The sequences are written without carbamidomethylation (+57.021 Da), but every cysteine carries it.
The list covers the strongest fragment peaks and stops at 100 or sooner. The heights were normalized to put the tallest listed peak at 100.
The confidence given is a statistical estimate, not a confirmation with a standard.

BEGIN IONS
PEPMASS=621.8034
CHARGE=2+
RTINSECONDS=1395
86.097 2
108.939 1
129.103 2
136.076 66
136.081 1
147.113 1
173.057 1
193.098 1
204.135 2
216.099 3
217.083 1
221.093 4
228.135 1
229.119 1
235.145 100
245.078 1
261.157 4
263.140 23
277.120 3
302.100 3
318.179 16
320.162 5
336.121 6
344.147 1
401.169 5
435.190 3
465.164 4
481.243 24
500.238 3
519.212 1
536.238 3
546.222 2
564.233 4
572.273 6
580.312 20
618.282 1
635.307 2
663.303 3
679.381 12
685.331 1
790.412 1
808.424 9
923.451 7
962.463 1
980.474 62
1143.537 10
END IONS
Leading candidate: VYGDEVVYGGGK (prob. 99%)
Chemical formula: C56H83N13O19 | Theoretical neutral mass: 1241.5928 Da | Intensity explained: 96% | Order not shown by the fragments: none
Interpreted peaks: 129.103 y_1-18, 136.076 immonium Y, 147.113 y_1, 173.057 GD internal, 193.098 YG-28 internal, 204.135 y_2, 217.083 DE-28 internal, 221.093 YG internal, 229.119 EV internal, 235.145 a_2, 245.078 DE internal, 261.157 y_3, 263.140 b_2, 302.100 GDE internal, 318.179 y_4, 320.162 b_3, 336.121 YGD internal, 344.147 DEV internal, 401.169 GDEV internal, 435.190 b_4, 465.164 YGDE internal, 481.243 y_5, 536.238 a_5, 546.222 b_5-18, 564.233 b_5, 572.273 y_11^2, 580.312 y_6, 635.307 a_6, 663.303 b_6, 679.381 y_7, 790.412 y_8-18, 808.424 y_8, 923.451 y_9, 962.463 y_10-18, 980.474 y_10, 1143.537 y_11

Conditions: Conditions of this sample: organism: mouse cecal microbiota; treatment: 100% U-13C glucose labelling; medium: deoxygenated M9 medium with 0.3 g/L sodium thioglycolate; setting: anaerobic incubation. Proteolysis was carried out with trypsin. Which instrument and fragmentation? Orbitrap Fusion Lumos and HCD.